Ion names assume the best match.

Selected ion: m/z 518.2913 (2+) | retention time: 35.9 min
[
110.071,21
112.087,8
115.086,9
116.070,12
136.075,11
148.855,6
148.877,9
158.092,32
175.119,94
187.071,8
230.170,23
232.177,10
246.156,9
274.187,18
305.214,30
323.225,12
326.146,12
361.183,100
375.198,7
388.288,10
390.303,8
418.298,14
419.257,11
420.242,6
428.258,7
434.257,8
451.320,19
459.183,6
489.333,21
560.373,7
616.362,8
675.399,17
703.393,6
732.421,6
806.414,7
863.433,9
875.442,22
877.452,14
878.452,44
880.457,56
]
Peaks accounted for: 175.119 y1 +R | 361.183 y3 +GE | 418.298 b1 +(tmtpro)-L | 489.333 b2 +A | 560.373 b3 +A | 675.399 b4 +D | 732.421 b5 +G | 158.092 y1-NH3 | 459.183 y4-NH3 | 390.303 a1 | 187.071 AD internal | 112.087 Imm-R-NH3 | 305.214 cleaved tag
Top hit: (tmtpro)-LAADGER - 99%
Modified residues: a TMTpro tag on the N-terminus
Monoisotopic mass: 1034.5681 Da
Precursor mass error: -0.1 ppm
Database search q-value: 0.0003
Measured neutral mass: 1034.568 Da
Order not shown by the fragments: none

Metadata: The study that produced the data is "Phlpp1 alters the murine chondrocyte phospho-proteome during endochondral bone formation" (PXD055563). Sample species: Mus musculus. The sample: material: chondrocytes; extract: total protein (unenriched); fraction: 06. Proteolytic enzyme: trypsin. What were the spectra measured on? Orbitrap Fusion Lumos.